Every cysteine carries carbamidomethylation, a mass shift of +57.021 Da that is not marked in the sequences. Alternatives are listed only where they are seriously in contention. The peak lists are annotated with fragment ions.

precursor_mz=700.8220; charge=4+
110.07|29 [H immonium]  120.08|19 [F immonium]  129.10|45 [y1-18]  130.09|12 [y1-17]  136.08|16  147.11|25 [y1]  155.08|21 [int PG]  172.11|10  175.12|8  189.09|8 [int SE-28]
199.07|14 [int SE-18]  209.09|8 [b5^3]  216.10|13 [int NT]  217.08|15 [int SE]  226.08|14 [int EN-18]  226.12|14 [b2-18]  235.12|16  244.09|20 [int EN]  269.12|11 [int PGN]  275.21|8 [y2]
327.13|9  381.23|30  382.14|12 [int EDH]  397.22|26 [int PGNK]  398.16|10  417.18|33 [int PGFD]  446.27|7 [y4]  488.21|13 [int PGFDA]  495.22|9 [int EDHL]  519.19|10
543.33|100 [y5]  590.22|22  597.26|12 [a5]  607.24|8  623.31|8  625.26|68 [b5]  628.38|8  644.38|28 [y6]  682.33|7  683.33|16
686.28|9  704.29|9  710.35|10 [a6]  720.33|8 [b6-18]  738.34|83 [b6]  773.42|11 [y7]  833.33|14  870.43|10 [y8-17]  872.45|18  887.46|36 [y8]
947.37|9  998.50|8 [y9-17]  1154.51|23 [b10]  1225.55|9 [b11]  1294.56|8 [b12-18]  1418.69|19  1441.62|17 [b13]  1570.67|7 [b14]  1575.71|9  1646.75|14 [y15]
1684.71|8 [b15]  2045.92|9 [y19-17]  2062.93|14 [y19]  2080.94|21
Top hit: DKEDHLPGFDASEENTQNETPGNKK
Reliability: 99%
Modified residues: none
Calculated monoisotopic mass: 2799.2584 Da
Precursor mass error: +0.2 ppm
Cleavages seen: 14 of 24
Protein match: RNA helicase (SFRICE_012587, A0A2H1VTB7)
Species: Spodoptera frugiperda

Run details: The study covers Spodoptera frugiperda and Trichoplusia ni. Conditions of this sample: strain: Sf21; material: cells; extract: tryptic peptides, high pH reversed-phase prefractionated; method: MaxQuant Andromeda peak list, HCD FTMS. Proteins were digested with trypsin. Where isotope peaks gave a fragment's charge, it was converted to its singly charged m/z.